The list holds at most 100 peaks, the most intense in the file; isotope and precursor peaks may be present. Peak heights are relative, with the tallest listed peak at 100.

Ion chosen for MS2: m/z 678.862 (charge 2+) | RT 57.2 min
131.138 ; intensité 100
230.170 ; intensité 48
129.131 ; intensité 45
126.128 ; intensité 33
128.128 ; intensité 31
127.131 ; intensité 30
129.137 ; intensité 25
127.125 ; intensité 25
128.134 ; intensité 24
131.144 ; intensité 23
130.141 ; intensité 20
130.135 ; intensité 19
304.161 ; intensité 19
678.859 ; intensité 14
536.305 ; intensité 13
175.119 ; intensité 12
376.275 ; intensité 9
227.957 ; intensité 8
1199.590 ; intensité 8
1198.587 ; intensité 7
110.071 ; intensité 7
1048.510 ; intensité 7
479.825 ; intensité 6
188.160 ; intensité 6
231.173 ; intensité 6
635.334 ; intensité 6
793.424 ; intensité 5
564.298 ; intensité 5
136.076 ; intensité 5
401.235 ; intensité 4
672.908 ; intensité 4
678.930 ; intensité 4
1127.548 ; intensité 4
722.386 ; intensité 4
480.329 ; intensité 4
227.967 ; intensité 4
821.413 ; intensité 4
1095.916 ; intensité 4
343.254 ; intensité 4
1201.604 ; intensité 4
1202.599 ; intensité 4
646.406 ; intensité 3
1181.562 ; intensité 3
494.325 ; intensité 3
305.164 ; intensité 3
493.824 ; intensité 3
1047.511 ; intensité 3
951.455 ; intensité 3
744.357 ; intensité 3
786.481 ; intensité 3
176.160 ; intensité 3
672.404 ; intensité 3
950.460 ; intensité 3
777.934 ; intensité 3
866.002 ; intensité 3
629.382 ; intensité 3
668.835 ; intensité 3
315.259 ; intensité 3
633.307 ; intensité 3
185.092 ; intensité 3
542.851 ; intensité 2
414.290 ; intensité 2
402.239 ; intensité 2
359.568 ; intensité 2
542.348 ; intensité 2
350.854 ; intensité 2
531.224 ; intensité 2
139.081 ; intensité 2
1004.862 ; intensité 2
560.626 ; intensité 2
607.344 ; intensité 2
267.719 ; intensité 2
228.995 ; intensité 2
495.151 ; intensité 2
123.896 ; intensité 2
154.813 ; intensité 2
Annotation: 376.275 y1 +K[+229.1629] | 536.305 y2 +C[+57.0215] | 722.386 y3 +W | 793.424 y4 +A | 401.235 b2 +[+229.1629]-GN | 564.298 b3 +Y | 635.334 b4 +A | 821.413 b5 +W | 607.344 a4 | 678.859 precursor^2+ | 136.076 Y immonium | 230.170 intact tag | 126.128 reporter | 127.125 reporter | 127.131 reporter | 128.128 reporter | 128.134 reporter | 129.131 reporter | 129.137 reporter | 130.135 reporter | 130.141 reporter | 131.138 reporter | 131.144 reporter | 231.173 intact tag M+1 | 402.239 b2 M+1
Peptide matches:
- [+229.1629]-GNYAWC[+57.0215]K[+229.1629] (99%)
Mods: a TMT 6/10/11-plex tag on the N-terminus, carbamidomethylation on C6 and a TMT 6/10/11-plex tag on K7 | Chemical formula: C56[13C]8H95N13[15N]2O15S | Monoisotopic mass: 1355.7062 Da | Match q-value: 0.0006 | Precursor neutral mass: 1355.709 Da | Residues whose order the peaks leave open: G1-N2

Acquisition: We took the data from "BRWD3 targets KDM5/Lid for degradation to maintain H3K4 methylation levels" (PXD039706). The sample was prepared from Drosophila melanogaster. Sample details: material: embryos; time: 18-24 h after egg laying; extract: anti-HA immunoprecipitation; mixed conditions: BRWD3-HA IP and Oregon-R control IP, 3 replicates each. Protease for the digest: trypsin. Instrument: Orbitrap Fusion (fragmentation by HCD).